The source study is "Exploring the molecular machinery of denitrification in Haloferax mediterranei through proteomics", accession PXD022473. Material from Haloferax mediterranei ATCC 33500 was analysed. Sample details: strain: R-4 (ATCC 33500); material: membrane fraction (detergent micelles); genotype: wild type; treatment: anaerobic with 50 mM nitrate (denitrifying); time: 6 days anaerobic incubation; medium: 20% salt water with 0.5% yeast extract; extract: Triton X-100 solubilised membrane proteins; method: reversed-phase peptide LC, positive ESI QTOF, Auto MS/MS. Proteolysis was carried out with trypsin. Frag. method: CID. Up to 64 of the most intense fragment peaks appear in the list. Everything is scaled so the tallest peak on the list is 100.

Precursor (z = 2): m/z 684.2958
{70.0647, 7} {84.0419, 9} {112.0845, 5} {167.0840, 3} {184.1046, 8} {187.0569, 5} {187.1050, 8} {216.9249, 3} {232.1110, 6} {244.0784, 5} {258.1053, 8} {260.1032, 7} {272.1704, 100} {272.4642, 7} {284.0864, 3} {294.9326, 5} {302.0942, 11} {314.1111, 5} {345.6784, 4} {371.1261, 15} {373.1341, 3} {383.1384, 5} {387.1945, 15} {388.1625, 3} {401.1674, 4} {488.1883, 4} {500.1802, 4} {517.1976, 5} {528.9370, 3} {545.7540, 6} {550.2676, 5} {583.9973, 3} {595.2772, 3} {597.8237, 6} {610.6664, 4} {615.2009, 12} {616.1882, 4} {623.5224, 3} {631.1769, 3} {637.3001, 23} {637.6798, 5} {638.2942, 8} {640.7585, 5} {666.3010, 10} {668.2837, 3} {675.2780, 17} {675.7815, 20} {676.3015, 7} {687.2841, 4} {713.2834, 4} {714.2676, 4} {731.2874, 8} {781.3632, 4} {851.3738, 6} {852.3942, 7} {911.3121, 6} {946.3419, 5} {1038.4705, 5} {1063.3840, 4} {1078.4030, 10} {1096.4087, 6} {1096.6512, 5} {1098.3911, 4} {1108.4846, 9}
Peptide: QMAGEDVSYDPR (firm, 99%)
Modified residues: none | Molecular formula: C56H86N16O22S | Precursor error: -3.9 ppm | Explained intensity: 63% | Bonds covered: 7 of 11 | Source protein: Membrane protein (aniA, I3R6M2) | Protein positions: 231-242 | Organism: Haloferax mediterranei | Precursor neutral mass: 1366.577 Da | Order not shown by the fragments: Q1-M2, A3-G4, D6-V7, P11-R12
Identified fragments: {"70.0647": "P immonium", "112.0845": "R-NH3 immonium", "187.1050": "VS internal", "232.1110": "a2", "258.1053": "AGE internal", "260.1032": "b2", "272.1704": "y2", "284.0864": "GED-H2O internal", "302.0942": "GED internal", "314.1111": "b3-NH3", "373.1341": "AGED internal", "387.1945": "y3", "388.1625": "b4", "500.1802": "b5-NH3", "517.1976": "b5", "545.7540": "y10-H2O 2+", "550.2676": "y4", "615.2009": "b6-NH3", "637.3001": "y5", "675.2780": "parent-H2O 2+", "675.7815": "parent-NH3 2+", "713.2834": "b7-H2O", "714.2676": "b7-NH3", "731.2874": "b7", "851.3738": "y7", "1078.4030": "b10-H2O", "1096.4087": "b10", "1108.4846": "y10"}